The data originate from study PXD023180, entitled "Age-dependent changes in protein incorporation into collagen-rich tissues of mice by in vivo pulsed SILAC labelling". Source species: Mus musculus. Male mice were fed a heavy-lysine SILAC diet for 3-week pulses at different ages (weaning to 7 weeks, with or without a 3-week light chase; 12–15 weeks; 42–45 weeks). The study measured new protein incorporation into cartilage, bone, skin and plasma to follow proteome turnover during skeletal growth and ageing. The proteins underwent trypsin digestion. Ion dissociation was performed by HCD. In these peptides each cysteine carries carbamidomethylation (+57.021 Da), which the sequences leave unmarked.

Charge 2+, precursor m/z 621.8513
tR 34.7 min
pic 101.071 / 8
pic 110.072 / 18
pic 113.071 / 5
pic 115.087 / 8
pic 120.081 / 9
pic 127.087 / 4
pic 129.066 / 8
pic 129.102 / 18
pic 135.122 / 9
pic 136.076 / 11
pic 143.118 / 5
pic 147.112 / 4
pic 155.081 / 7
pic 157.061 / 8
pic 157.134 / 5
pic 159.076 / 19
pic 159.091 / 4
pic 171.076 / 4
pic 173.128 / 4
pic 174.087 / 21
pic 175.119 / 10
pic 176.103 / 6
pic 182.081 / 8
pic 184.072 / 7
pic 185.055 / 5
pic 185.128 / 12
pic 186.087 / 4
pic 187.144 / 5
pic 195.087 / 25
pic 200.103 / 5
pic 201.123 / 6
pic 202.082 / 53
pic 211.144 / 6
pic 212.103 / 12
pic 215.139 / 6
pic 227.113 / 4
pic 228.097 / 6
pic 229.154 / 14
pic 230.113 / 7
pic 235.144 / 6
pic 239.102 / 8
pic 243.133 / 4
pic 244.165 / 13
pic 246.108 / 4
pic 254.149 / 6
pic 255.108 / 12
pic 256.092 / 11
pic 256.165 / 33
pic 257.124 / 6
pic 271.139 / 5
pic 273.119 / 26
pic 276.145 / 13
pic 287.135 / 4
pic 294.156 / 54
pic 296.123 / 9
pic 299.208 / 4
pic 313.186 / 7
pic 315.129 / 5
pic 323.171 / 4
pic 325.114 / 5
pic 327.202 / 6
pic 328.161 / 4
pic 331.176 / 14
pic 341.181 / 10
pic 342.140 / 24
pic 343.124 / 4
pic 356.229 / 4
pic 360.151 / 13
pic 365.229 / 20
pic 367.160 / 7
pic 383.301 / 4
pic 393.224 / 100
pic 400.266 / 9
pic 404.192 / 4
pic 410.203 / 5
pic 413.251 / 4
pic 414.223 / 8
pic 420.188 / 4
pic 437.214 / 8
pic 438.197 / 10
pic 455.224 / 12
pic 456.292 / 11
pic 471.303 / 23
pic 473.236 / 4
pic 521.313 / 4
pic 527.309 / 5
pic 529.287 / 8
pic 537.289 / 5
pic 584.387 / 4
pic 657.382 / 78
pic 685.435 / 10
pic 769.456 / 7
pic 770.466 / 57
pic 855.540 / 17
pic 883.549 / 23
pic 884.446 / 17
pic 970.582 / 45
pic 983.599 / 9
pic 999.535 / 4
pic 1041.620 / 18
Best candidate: NSASLIWARPK (confidence 99%)
Modifications: none
Mass error: -0.0 ppm
Explained intensity: 42%
Bonds covered: 9 of 10
Protein: Titin (Ttn, A2ASS6)
Taxon: Mus musculus
Residues whose order the peaks leave open: N1-S2
What each peak is: 129.102 = y1-H2O; 147.112 = y1; 159.091 = immonium W; 174.087 = a2; 184.072 = b2-H2O; 185.055 = b2-NH3; 202.082 = b2; 228.097 = internal SAS-H2O; 244.165 = y2; 246.108 = internal SAS; 255.108 = b3-H2O; 256.092 = b3-NH3; 273.119 = b3; 342.140 = b4-H2O; 343.124 = b4-NH3; 360.151 = b4; 400.266 = y3; 413.251 = internal LIW; 414.223 = internal WAR; 455.224 = b5-H2O; 471.303 = y4; 473.236 = b5; 521.313 = y9^2; 527.309 = internal IWAR; 657.382 = y5; 770.466 = y6; 883.549 = y7; 970.582 = y8; 999.535 = b9; 1041.620 = y9